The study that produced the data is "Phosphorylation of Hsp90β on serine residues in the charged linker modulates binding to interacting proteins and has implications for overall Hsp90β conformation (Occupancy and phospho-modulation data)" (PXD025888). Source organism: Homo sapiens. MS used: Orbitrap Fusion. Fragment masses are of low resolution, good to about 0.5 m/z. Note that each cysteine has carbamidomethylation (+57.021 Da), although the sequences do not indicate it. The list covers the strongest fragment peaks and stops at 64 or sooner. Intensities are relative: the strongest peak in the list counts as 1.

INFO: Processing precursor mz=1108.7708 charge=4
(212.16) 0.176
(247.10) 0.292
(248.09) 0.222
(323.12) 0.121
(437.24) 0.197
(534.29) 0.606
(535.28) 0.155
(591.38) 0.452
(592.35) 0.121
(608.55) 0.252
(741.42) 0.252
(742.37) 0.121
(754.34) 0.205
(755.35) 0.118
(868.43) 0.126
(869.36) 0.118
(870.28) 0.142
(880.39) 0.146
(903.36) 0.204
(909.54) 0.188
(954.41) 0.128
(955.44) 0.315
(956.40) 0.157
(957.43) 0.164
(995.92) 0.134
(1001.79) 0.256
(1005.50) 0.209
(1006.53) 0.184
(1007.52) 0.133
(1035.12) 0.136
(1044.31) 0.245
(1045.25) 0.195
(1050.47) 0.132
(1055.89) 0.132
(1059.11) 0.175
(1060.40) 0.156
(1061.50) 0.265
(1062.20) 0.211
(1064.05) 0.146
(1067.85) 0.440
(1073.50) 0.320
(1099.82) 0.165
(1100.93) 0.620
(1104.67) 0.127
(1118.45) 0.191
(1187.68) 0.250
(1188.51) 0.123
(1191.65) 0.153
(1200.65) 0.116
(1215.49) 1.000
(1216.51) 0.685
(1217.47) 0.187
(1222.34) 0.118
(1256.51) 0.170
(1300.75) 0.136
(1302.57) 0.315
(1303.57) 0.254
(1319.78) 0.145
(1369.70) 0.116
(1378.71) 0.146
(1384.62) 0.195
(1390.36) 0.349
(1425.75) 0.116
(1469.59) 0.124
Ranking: no peptide assigned
Neutral mass: 4431.054 Da